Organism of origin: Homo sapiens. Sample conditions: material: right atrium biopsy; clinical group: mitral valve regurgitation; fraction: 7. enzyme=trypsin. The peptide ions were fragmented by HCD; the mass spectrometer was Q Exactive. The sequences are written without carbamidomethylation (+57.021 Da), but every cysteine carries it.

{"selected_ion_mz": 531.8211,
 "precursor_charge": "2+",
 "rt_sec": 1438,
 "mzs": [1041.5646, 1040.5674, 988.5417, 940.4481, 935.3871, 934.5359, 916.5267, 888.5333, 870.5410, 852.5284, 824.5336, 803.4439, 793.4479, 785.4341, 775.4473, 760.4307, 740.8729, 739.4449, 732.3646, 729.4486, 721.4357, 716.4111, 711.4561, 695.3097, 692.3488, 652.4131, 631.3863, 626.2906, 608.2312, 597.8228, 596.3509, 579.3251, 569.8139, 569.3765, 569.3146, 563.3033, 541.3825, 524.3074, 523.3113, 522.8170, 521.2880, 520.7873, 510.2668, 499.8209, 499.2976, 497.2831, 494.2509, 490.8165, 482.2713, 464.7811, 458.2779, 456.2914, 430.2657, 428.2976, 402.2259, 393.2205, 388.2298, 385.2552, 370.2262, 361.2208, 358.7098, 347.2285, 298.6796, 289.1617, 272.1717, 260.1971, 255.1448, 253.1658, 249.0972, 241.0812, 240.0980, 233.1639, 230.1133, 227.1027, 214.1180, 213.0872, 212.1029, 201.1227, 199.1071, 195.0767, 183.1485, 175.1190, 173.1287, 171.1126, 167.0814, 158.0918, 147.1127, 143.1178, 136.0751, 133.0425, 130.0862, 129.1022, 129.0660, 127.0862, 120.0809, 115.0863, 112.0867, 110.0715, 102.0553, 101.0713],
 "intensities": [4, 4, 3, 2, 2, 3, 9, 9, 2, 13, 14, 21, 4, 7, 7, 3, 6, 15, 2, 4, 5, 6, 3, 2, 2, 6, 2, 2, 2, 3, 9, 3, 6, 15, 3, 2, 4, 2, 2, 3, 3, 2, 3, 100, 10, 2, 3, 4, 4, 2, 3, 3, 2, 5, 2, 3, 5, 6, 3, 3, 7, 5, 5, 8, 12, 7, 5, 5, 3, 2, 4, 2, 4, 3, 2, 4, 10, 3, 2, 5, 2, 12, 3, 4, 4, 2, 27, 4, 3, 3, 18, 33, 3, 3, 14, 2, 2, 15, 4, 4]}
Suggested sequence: LRSVLM(ox)SLK [very high]
Chemical formula: C46H87N13O13S
Precursor error: +0.9 ppm
Bond coverage: 6 of 8
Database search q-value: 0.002
Organism: Homo sapiens
Order not fixed by the main ion series: L1-R2, S3-V4
Fragment annotation: 147.1127 = y1, 260.1971 = y2, 347.2285 = y3, 793.4479 = y7, 456.2914 = b4, 569.3765 = b5, 716.4111 = b6, 358.7098 = b6²⁺, 803.4439 = b7, 402.2259 = b7²⁺, 916.5267 = b8, 129.1022 = y1-H2O, 130.0862 = y1-NH3, 430.2657 = y4-CH4SO, 729.4486 = y7-CH4SO, 253.1658 = b2-NH3, 652.4131 = b6-CH4SO, 739.4449 = b7-CH4SO, 785.4341 = b7-H2O, 393.2205 = b7-H2O²⁺, 852.5284 = b8-CH4SO, 428.2976 = a4, 541.3825 = a5, 775.4473 = a7, 888.5333 = a8, 499.8209 = p-CH4SO²⁺, 522.8170 = p-H2O²⁺, 523.3113 = p-NH3²⁺, 112.0867 = imm(R-NH3)